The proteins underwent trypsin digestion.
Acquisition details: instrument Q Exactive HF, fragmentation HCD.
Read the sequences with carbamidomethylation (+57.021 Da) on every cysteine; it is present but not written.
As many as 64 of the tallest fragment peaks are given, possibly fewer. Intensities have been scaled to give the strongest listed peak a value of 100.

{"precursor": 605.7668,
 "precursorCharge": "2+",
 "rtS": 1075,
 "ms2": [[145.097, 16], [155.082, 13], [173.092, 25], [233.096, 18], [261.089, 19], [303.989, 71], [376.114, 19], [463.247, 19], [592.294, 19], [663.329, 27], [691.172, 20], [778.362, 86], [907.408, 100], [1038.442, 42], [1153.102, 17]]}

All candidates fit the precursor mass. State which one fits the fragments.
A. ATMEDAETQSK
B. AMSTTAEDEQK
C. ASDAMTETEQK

A, ATMEDAETQSK. In terms of matched b and y ions, the counts are 7 for A, 0 for B and 0 for C.

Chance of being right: 0.99
Assignments:
y8	907.408
y7	778.362
y9	1038.442
y6	663.329
b2	173.092
y4	463.247
int(ME)	261.089
y5	592.294
int(TM)	233.096
a2	145.097
b2-H2O	155.082